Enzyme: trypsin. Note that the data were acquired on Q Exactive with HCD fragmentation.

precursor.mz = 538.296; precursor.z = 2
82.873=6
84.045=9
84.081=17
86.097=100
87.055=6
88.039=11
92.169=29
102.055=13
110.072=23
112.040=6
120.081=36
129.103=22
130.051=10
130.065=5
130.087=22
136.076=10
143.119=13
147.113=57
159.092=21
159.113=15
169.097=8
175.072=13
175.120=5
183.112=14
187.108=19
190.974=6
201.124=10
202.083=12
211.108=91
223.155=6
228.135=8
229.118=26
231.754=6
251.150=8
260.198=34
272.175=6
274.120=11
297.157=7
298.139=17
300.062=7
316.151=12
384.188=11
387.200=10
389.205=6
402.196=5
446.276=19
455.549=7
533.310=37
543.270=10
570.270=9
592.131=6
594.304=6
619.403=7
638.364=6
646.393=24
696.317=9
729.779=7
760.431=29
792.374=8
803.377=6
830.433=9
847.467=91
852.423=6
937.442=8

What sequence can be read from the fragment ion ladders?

Charge 2+ and m/z 538.296 put the neutral mass of the precursor at 1074.577 Da.

y ions, from the C-terminus, starting at water plus a proton (19.018):
y1 147.113: +128.095 = K
y2 260.198: +113.085 = L/I
y3 446.276: +186.078 = W
y4 533.310: +87.034 = S
y5 646.393: +113.083 = L/I
y6 760.431: +114.038 = N
y7 847.467: +87.036 = S
Taking the last y ion from MH+ leaves 228.12 = perhaps D + L/I, or E + V (order unknown)

With a proton (1.007) as the starting point, the b ladder from the N-terminus reads:
b1 130.051: +129.044 = possibly E
b2 229.118: +99.067 = V
b3 316.151: +87.033 = S
b5 543.270: +227.119 = perhaps A + R, or L/I + N, or Q + V (order unknown)

From these steps alone: <129.044>VSNLSWLK. Each L may be isoleucine.

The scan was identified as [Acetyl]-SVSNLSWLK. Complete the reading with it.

[Acetyl]-S weighs 129.043, for the gap of 129.044.
The peptide's calculated mass is 1074.571 Da.

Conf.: 0.99
Annotated peaks: 147.113: y1 | 260.198: y2 | 446.276: y3 | 533.310: y4 | 646.393: y5 | 760.431: y6 | 847.467: y7 | 130.051: b1 | 229.118: b2 | 316.151: b3 | 543.270: b5 | 129.103: y1-H2O | 130.087: y1-NH3 | 830.433: y7-NH3 | 211.108: b2-H2O | 298.139: b3-H2O | 102.055: a1 | 201.124: a2 | 159.113: internal-VS-CO | 169.097: internal-VS-H2O | 187.108: internal-VS | 202.083: internal-SN | 228.135: internal-NL | 274.120: internal-SW | 387.200: internal-LSW | 402.196: internal-SNLS | 84.081: imm. K-NH3 | 86.097: imm. L/I | 87.055: imm. N | 159.092: imm. W